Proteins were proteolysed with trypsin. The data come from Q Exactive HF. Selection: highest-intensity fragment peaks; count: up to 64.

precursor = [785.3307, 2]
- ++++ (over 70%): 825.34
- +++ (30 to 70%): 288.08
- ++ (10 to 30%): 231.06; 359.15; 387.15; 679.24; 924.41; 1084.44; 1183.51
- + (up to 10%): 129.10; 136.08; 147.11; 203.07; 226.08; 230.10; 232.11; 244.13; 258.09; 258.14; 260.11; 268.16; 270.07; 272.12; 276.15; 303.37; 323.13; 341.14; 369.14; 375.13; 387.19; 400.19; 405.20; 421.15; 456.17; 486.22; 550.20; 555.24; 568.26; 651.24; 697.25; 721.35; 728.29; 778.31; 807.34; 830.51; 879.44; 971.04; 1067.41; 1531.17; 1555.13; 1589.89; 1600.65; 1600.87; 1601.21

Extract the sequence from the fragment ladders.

At charge 2+, a precursor m/z of 785.3307 gives a neutral mass of 1568.647 Da.

The y ions, taken from the C-terminus, build up from water plus a proton (19.018):
y1 147.11: +128.09 = K
y2 276.15: +129.04 = E
y3 405.20: +129.05 = E
y4 568.26: +163.06 = Y
y5 728.29: +160.03 = C(+57.02)
y6 825.34: +97.05 = P
y7 924.41: +99.07 = V
y8 1084.44: +160.03 = C(+57.02)
y9 1183.51: +99.07 = V
Final y -> MH+: 386.14 = an unread stretch

b ladder, starting at 1.007 for a proton, read from the N-terminus:
b2 231.06: +230.05 = a mass that would fit D + D
b3 288.08: +57.02 = G
b4 387.15: +99.07 = V
b5 486.22: +99.07 = V

Putting the steps together: <gap 230.05>GVVC(cam)VPC(cam)YEEK. This is not a full sequence.

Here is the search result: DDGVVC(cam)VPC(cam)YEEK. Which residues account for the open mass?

DD accounts for the 230.05 gap (calc. 230.054).
Peptide mass: 1568.649 Da (calculated).

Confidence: 0.99
Fragment annotation: y1 147.11, y2 276.15, y3 405.20, y4 568.26, y5 728.29, y6 825.34, y7 924.41, y8 1084.44, y9 1183.51, b2 231.06, b3 288.08, b4 387.15, b5 486.22, y1-H2O 129.10, y2-H2O 258.14, y3-H2O 387.19, y6-H2O 807.34, y8-NH3 1067.41, b3-H2O 270.07, b4-H2O 369.14, a2 203.07, a4 359.15, int(PC(cam)-CO) 230.10, int(VC(cam)-CO) 232.11, int(PC(cam)) 258.09, int(VC(cam)) 260.11, int(DGV) 272.12, int(PC(cam)Y) 421.15, int(PC(cam)YE) 550.20, int(PC(cam)YEE) 679.24, immonium Y 136.08